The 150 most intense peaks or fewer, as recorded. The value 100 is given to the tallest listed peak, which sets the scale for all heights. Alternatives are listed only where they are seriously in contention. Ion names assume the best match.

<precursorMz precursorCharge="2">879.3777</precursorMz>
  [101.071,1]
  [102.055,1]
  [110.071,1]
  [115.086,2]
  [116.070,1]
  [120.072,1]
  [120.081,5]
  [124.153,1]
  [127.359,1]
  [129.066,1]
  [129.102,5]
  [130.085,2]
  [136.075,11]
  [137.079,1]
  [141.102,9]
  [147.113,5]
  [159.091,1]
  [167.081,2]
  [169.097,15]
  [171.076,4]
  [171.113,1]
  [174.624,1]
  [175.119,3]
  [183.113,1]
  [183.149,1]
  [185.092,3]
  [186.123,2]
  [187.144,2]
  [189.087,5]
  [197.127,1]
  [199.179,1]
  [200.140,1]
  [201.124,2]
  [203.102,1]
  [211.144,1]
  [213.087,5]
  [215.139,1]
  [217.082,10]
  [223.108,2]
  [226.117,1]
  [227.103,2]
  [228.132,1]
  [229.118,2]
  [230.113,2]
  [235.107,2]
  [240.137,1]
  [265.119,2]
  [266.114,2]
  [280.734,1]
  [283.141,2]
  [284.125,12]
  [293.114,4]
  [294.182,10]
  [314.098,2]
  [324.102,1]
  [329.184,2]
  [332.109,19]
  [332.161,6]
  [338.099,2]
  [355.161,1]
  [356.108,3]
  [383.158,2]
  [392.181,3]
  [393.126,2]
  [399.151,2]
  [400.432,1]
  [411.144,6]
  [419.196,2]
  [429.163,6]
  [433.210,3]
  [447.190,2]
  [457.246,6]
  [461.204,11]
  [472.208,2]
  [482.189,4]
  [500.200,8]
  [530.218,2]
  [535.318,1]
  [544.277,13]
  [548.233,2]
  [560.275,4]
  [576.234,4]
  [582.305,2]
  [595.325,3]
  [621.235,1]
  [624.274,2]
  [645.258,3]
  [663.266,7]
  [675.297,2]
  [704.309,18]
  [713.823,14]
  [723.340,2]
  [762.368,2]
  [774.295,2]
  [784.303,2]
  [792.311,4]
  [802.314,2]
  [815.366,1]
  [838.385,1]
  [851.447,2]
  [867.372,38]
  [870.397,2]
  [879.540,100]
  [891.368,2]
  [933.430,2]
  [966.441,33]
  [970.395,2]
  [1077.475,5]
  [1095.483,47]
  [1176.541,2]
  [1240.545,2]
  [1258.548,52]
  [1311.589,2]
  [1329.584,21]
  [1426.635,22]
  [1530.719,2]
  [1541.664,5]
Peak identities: {"147.113": "y1 +K", "294.182": "y2 +F", "457.246": "y3 +Y", "544.277": "y4 +S", "704.309": "y5 +C[Carbamidomethyl]", "867.372": "y6 +Y", "966.441": "y7 +V", "1095.483": "y8 +E", "1258.548": "y9 +Y", "1329.584": "y10 +A", "1426.635": "y11 +P", "713.823": "y11++", "1541.664": "y12 +D", "217.082": "b2 +TD", "332.109": "b3 +D", "429.163": "b4 +P", "500.200": "b5 +A", "663.266": "b6 +Y", "792.311": "b7 +E", "891.368": "b8 +V", "129.102": "y1-H2O", "130.085": "y1-NH3", "1077.475": "y8-H2O", "1240.545": "y9-H2O", "314.098": "b3-H2O", "482.189": "b5-H2O", "645.258": "b6-H2O", "774.295": "b7-H2O", "189.087": "a2", "472.208": "a5", "141.102": "int. PA-CO", "169.097": "int. PA", "185.092": "int. DP-CO", "201.124": "int. EV-CO", "213.087": "int. DP", "229.118": "int. EV", "235.107": "int. AY", "265.119": "int. YE-CO", "284.125": "int. DPA", "293.114": "int. YE", "324.102": "int. YC[Carbamidomethyl]", "332.161": "int. PAY", "392.181": "int. YEV", "399.151": "int. DDPA", "447.190": "int. DPAY", "461.204": "int. PAYE", "560.275": "int. PAYEV", "723.340": "int. PAYEVY", "102.055": "immonium E", "120.081": "immonium F", "136.075": "immonium Y", "137.079": "immonium Y isotope"}
Candidates, best first:
1. TDDPAYEVYC[Carbamidomethyl]SYFK, probability 90%
Chemical formula: C80H108N16O27S
Explained intensity: 69%
Protein match: Uncharacterized protein (TGME49_268830, S8F0X4)
Precursor neutral mass: 1756.741 Da

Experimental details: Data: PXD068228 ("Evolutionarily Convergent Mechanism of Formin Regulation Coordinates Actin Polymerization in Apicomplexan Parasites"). The sample analysed here came from Toxoplasma gondii ME49. The sample: strain: ME49; extract: in-gel tryptic digest. The digestion used trypsin. Data were collected on Orbitrap Eclipse.